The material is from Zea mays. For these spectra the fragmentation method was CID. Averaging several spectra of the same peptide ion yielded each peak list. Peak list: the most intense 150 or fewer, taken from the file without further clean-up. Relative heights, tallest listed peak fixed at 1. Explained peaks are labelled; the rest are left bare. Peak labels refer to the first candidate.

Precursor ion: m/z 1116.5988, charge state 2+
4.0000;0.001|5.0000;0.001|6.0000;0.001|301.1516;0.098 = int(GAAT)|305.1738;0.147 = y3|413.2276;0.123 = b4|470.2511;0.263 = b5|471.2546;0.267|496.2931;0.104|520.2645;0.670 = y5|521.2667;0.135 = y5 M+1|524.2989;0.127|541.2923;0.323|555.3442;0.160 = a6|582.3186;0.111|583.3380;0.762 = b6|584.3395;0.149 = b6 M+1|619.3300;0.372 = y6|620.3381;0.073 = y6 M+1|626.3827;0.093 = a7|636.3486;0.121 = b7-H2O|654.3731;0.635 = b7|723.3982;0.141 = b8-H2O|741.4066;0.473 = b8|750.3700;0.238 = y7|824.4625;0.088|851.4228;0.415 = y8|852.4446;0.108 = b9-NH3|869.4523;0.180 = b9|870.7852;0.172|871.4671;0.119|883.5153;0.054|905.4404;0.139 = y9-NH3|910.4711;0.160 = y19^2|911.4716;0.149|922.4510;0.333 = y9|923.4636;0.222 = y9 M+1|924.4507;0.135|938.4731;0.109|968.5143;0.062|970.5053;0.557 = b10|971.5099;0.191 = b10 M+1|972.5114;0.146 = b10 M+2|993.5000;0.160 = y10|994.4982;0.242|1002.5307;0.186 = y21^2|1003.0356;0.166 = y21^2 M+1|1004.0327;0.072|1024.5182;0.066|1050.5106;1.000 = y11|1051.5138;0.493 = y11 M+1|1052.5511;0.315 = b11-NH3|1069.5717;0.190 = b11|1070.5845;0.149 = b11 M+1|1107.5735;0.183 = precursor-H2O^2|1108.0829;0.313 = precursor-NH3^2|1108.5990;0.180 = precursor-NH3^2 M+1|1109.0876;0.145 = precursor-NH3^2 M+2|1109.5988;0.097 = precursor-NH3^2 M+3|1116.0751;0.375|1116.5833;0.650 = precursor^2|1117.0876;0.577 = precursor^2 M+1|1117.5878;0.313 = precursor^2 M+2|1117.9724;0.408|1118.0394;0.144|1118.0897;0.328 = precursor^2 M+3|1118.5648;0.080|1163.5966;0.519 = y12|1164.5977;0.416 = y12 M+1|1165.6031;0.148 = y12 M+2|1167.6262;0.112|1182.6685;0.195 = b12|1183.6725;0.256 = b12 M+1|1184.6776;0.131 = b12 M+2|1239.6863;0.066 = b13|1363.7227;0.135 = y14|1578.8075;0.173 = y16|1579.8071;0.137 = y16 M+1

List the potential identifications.
DLALGLASQTVLGAATMVSQTGK [very strong, 99%]

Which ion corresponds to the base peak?
The signal at m/z 1050.5106 is annotated y11: the last 11 residues (GAATMVSQTGK), charge 1+.

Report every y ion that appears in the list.
y3, y5, y6, y7, y8, y9, y10, y11, y12, y14, y16, y19 and y21.

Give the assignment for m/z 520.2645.
Ion: y5. m/z: 520.2645. Corresponds to the last 5 residues (SQTGK), charge 1+.

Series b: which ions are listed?
b4, b5, b6, b7, b8, b9, b10, b11, b12 and b13.